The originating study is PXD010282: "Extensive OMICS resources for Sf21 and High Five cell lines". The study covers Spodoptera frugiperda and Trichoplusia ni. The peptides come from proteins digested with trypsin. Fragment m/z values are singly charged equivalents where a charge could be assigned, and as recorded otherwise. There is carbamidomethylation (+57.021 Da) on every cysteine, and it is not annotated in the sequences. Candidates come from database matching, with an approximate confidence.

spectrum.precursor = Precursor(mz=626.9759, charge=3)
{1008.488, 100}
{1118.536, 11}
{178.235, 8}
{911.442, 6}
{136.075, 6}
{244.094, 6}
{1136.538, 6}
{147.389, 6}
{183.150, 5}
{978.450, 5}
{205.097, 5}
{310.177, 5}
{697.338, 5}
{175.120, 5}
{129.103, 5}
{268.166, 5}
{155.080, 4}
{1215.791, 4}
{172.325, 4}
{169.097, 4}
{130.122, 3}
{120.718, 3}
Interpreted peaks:
1008.488,y9
1118.536,y10-H2O
911.442,y8
244.094,int. NE
1136.538,y10
697.338,y6
175.120,y1
268.166,int. GPI
155.080,int. GP
Peptide call: AAMTTGPIQPDVANEHAR [90%]
Mods: none | Calculated mass: 1877.9054 Da | Explained intensity: 70% | Bond coverage: 5 of 17 | Neutral mass: 1877.906 Da